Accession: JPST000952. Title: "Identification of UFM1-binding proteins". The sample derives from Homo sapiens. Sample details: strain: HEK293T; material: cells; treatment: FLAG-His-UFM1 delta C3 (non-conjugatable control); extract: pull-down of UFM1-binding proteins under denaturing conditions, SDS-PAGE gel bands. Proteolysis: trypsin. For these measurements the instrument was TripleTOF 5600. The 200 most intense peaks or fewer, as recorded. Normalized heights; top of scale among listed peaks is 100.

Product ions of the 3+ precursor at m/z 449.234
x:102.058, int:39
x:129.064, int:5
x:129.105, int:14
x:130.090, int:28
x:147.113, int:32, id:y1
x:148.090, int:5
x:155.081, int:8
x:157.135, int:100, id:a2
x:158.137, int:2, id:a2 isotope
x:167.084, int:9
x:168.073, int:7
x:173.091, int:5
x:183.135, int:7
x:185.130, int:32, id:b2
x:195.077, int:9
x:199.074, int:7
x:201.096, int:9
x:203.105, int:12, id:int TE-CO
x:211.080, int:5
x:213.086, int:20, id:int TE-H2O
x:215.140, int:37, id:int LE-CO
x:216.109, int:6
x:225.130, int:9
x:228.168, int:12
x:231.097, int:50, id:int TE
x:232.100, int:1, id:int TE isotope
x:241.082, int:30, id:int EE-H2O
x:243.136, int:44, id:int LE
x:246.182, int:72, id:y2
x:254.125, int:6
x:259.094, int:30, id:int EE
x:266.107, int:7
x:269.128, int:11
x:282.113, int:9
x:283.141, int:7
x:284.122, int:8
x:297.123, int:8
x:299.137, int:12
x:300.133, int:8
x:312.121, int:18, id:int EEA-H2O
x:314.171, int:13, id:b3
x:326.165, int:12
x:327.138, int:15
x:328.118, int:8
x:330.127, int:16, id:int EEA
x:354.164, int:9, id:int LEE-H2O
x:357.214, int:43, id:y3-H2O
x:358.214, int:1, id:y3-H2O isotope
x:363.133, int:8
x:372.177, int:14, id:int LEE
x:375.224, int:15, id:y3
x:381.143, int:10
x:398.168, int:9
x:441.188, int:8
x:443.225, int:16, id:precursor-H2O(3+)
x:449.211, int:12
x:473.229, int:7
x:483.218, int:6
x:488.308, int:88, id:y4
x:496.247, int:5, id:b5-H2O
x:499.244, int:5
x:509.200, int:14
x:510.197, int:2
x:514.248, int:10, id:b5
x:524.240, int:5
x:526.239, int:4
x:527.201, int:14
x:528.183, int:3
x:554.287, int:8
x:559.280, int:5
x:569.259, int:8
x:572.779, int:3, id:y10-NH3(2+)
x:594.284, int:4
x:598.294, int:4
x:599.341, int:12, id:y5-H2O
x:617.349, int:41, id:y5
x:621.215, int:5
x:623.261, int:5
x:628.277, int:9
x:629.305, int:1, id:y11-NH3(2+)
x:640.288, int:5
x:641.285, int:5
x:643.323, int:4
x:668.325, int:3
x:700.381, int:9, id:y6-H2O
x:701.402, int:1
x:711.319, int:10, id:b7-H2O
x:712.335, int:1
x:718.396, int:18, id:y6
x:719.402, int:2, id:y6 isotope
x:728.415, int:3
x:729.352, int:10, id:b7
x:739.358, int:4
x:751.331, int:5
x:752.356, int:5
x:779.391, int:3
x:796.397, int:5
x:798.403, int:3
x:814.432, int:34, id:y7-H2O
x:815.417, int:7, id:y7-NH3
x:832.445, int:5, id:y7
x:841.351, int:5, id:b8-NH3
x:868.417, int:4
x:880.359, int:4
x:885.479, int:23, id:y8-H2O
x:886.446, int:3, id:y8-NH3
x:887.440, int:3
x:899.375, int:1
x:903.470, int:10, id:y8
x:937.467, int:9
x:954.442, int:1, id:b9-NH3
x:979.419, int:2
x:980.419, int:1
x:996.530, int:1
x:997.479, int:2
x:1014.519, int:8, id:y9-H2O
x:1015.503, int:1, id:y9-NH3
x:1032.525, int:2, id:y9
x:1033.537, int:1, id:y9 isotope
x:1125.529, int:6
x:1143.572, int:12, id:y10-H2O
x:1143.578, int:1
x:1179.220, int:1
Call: ALEEANTELEVK [99%]
PTMs: none
Molecular formula: C57H96N14O23
Intensity explained: 64%
Taxon: Homo sapiens
Observed mass: 1344.680 Da